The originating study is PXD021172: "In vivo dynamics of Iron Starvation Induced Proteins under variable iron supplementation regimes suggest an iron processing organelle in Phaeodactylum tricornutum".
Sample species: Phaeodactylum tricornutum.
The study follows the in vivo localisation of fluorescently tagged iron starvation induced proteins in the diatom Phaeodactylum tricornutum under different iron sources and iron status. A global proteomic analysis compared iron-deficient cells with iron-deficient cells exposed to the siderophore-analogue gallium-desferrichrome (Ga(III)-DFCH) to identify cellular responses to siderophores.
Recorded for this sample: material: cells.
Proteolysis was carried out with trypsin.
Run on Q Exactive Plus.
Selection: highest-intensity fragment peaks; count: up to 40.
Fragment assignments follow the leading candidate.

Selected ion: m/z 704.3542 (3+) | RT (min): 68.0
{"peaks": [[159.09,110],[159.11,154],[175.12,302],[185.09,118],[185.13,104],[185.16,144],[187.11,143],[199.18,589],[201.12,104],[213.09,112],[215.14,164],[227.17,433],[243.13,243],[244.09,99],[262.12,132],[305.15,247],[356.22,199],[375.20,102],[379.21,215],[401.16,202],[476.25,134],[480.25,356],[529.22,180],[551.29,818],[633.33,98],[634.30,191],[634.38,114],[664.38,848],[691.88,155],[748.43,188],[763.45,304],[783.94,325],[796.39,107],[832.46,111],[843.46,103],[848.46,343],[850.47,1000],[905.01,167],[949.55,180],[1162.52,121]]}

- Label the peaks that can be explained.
  VS-CO internal 159.11
y1+ 175.12
PS internal 185.09
LA internal 185.13
VS internal 187.11
a2+ 199.18
DP internal 213.09
LE-CO internal 215.14
b2+ 227.17
LE internal 243.13
DQ internal 244.09
b3+ 356.22
y3+ 379.21
DPST internal 401.16
y4+ 480.25
PSTDQ internal 529.22
y5+ 551.29
b5+ 634.30
y6+ 664.38
y7+ 763.45
y8-H2O+ 832.46
y8+ 850.47
y9+ 949.55
b10+ 1162.52

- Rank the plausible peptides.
  ILEYDPSTDQVSVLATGFR
Confidence in the match: good, 90%

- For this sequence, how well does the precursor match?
  Error in ppm: -8.3 (calculated m/z 704.3600).

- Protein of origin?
  Strictosidine synthase conserved region domain-containing protein (PHATRDRAFT_44479, B7FU94), residues 275 to 293.

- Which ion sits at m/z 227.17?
  The peak at m/z 227.17 is b2+: the first 2 residues (IL), charge 1+.

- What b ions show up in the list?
  b2, b3, b5 and b10.